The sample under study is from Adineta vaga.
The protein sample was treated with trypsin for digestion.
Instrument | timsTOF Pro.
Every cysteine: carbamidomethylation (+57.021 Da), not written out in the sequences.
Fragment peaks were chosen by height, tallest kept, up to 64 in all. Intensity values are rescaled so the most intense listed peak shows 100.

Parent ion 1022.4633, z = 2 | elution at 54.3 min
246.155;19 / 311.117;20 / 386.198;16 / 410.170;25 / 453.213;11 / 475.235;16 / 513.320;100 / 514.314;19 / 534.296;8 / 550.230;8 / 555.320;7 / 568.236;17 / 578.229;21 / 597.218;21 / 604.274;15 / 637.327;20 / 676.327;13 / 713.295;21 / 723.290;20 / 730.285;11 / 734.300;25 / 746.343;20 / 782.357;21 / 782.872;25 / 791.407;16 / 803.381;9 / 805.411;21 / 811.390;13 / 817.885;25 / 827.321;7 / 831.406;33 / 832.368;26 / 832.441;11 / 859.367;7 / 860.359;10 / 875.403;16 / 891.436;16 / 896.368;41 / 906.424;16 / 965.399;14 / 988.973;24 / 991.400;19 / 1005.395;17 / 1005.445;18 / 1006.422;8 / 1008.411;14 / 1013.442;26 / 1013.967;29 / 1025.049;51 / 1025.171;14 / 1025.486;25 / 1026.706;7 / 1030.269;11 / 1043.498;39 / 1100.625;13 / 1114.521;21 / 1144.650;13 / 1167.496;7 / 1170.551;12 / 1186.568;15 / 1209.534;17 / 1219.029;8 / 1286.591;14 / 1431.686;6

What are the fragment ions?
246.155 y2 +AR; 513.320 y5 +PVA; 791.407 y7 +YD; 906.424 y8 +D; 1043.498 y9 +H; 1114.521 y10 +A; 1286.591 y12 +TA; 782.357 y14++ +NY; 817.885 y15++ +A; 875.403 y16++ +D; 410.170 b3 +FFD; 859.367 b7; 1025.486 y9-H2O; 1431.686 y13-H2O; 578.229 b5-NH3; 1013.442 precursor-H2O++; 1013.967 precursor-NH3++

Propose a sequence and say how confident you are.
FFDANYTAAHDYDPVAAR
P(correct): 0.99

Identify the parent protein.
Uncharacterized protein (XAT740_LOCUS3611, A0A813TMS6, Adineta ricciae), residues 136 to 153 (not unique: other genes encoding it, 2).